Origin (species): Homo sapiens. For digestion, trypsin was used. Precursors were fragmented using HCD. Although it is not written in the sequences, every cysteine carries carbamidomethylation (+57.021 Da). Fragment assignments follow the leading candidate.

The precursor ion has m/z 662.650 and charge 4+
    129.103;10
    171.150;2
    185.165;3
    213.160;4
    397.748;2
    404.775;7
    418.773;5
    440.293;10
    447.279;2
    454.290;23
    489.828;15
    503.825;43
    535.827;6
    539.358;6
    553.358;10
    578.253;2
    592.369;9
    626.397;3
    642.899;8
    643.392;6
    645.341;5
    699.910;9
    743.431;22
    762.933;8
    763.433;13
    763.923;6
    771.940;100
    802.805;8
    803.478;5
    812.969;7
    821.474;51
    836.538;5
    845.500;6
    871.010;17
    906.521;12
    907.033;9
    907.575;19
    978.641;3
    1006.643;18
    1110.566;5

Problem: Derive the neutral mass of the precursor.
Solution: It is 2646.571 Da, since (m/z − 1.00728) × 4 gives that value.

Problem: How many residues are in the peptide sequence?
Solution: 24 residues long.

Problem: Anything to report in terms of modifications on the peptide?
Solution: No.

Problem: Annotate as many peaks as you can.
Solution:
* 535.827 = y9++
* 592.369 = y10++
* 699.910 = y12++
* 743.431 = y13++
* 771.940 = y14++
* 821.474 = y15++
* 871.010 = y16++
* 906.521 = y17++
* 802.805 = y22+++
* 845.500 = y23+++
* 626.397 = b5+
* 836.538 = b7+
* 418.773 = b7++
* 907.575 = b8+
* 454.290 = b8++
* 1006.643 = b9+
* 503.825 = b9++
* 553.358 = b10++
* 762.933 = y14-H2O++
* 763.433 = y14-NH3++
* 812.969 = y15-NH3++

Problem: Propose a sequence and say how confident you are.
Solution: IKDRLPLAVVGSNTIIEVNGKRVR [high, 99%]

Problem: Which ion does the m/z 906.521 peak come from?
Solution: Ion: y17++. m/z: 906.521. Corresponds to the last 17 residues (AVVGSNTIIEVNGKRVR), charge 2+.

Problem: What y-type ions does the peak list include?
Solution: y9, y10, y12, y13, y14, y15, y16, y17, y22 and y23.

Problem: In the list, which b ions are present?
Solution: b5, b7, b8, b9 and b10.